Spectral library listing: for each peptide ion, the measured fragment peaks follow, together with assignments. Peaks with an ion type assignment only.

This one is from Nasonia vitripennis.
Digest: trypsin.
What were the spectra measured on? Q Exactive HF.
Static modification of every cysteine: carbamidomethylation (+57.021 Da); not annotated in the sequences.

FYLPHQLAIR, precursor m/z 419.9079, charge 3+
110.0713 15 Imm-H
120.0807 100 Imm-F
136.0754 56 Imm-Y
158.0926 3 y1-NH3
175.1185 29 y1
183.1486 6 int LP-CO
211.1443 4 int LP
235.1196 11 int PH
283.1431 19 a2
311.1376 4 b2
359.2407 4 y3
369.2236 23 y6++
379.2101 4 int HQL
409.2410 4 y7-NH3++
417.7499 31 y7++
472.3233 7 y4
474.2922 3 y8++
600.3824 15 y5
737.4392 8 y6
834.4913 10 y7
ID confidence: confident, 99%